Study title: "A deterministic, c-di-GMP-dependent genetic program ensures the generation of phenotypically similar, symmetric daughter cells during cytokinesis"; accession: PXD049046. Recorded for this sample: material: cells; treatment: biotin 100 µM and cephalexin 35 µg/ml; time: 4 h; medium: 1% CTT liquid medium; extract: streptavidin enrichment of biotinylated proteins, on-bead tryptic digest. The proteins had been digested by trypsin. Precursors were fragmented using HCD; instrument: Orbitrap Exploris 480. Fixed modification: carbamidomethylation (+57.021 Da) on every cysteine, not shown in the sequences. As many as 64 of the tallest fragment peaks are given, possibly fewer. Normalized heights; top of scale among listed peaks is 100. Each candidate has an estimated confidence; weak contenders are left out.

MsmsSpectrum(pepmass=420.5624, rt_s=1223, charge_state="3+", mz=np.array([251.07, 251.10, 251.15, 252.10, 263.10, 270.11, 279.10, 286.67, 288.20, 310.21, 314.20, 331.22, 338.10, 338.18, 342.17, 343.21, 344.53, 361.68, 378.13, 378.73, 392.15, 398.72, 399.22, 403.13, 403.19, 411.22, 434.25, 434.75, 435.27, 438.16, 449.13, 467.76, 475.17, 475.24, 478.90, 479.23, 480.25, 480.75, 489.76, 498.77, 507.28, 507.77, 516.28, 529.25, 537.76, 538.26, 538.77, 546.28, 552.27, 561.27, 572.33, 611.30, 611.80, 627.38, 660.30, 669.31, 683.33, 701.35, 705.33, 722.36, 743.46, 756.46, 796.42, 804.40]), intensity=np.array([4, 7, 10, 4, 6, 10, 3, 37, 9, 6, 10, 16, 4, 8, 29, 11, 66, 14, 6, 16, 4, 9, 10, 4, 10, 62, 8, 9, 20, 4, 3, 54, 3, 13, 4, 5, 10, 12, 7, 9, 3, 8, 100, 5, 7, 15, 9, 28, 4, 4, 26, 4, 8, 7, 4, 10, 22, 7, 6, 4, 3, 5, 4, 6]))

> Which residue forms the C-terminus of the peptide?
R = arginine.

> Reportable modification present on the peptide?
None to report.

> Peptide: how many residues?
Residue count: 10.

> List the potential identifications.
EVPIVFEDRR
Probability: 99%

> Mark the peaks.
y8 2+	516.28
y8 3+	344.53
y6 2+	411.22
y7 2+	467.76
y2	331.22
y5 2+	361.68
y2-NH3	314.20
y8-NH3 2+	507.77
int(PIVFED)	701.35
int(VPI)	310.21
y5-NH3	705.33
y6-NH3	804.40
b7-H2O	796.42
y5	722.36
y8-H2O 2+	507.28